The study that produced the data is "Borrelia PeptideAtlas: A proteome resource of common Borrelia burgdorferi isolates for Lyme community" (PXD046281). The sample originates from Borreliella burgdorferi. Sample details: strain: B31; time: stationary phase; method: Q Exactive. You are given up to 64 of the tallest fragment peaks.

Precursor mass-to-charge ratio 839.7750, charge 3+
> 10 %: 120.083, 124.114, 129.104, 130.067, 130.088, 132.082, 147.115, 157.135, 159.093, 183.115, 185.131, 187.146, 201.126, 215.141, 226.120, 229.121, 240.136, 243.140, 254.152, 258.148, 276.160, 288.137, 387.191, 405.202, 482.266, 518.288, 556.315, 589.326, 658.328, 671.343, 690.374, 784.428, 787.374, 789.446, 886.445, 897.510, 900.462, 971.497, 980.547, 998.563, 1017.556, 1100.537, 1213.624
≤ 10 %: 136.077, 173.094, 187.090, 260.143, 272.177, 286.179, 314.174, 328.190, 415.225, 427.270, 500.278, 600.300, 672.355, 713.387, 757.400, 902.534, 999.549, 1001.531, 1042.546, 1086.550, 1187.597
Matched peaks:
mz,ion
147.115,y1
276.160,y2
405.202,y3
518.288,y4
589.326,y5
690.374,y6
789.446,y7
902.534,y8
1017.556,y9
556.315,b4
129.104,y1-H2O
130.088,y1-NH3
258.148,y2-H2O
130.067,y2-NH3++
387.191,y3-H2O
500.278,y4-H2O
672.355,y6-H2O
999.549,y9-H2O
157.135,int AI-CO
173.094,int TA
183.115,int VT-H2O
185.131,int AI
201.126,int VT
215.141,int LE-CO
229.121,int EV
243.140,int LE
260.143,int TW-CO
286.179,int TAI
288.137,int TW
314.174,int VVD
328.190,int EVV
415.225,int TAIE
159.093,imm W
Assignment: [+42.0106]-LTWLEGAKTMEVVDLVTAIEEK (secure)
Elemental formula: C113H185N25O37S
Calculated monoisotopic mass: 2516.3084 Da
Cleavages seen: 10 of 21
Observed mass: 2516.303 Da